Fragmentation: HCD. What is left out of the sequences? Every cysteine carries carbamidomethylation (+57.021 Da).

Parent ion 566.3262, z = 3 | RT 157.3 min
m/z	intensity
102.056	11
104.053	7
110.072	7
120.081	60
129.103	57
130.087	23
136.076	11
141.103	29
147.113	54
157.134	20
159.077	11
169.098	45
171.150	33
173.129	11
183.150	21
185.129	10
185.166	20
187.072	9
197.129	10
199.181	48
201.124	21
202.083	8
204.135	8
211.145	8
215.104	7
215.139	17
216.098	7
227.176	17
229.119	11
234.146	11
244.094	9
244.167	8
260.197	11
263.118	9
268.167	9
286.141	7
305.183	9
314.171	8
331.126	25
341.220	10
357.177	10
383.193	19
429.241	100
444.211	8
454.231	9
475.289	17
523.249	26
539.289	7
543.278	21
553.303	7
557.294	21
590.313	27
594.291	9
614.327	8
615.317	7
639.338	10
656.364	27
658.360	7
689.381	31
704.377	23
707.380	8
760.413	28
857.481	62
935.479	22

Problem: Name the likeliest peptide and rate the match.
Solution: IITNDVLAPAVDAVASK
Estimated confidence: confident

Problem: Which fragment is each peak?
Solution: y1-H2O+ (129.103), y1-NH3+ (130.087), internal AP-CO (141.103), y1+ (147.113), internal LA-CO (157.134), internal AS (159.077), internal AP (169.098), internal LA (185.129), internal DA (187.072), internal IT-H2O (197.129), a2+ (199.181), internal DV (215.104), internal IT (215.139), internal TN (216.098), b2+ (227.176), y2+ (234.146), internal PAV (268.167), internal AVD (286.141), y3+ (305.183), internal TND (331.126), internal AVDA (357.177), internal PAVD (383.193), y9++ (429.241), internal ITND (444.211), internal PAVDA (454.231), y5+ (475.289), b5-H2O+ (539.289), internal PAVDAV (553.303), b5+ (557.294), y6+ (590.313), b6-NH3+ (639.338), b6+ (656.364), y7+ (689.381), y8+ (760.413), y9+ (857.481)